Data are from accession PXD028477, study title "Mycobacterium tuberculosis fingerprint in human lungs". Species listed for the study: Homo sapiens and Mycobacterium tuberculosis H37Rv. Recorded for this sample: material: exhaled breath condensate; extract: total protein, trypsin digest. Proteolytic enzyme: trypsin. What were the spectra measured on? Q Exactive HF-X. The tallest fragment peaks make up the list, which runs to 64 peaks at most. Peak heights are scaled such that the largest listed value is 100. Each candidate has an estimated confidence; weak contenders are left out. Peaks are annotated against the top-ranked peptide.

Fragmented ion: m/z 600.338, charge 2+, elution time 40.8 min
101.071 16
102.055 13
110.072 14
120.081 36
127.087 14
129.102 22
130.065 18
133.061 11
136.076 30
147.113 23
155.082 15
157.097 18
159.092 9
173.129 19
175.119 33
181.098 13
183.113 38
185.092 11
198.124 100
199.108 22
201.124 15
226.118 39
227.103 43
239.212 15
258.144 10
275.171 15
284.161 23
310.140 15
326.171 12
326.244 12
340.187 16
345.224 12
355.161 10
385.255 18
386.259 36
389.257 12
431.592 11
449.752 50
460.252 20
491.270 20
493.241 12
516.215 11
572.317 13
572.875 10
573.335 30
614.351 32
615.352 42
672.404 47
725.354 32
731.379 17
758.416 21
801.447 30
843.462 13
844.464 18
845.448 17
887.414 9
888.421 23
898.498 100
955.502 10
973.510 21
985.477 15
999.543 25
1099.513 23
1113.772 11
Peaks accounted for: 102.055 immonium E, 173.129 a2, 175.119 y1, 183.113 b2-H2O, 201.124 b2, 284.161 b3-H2O, 326.171 int. PEV, 345.224 y3, 449.752 y8^2+, 460.252 y4, 491.270 y9-H2O^2+, 573.335 y5, 672.404 y6, 801.447 y7, 898.498 y8, 999.543 y9
Peptide call: VTTPEVLDVAR, 99%
Mods: none; Monoisotopic mass: 1198.6558 Da; Protein match: Acetylglutamate kinase (argB, P9WQ01); Order not fixed by the main ion series: V1-T2, V9-A10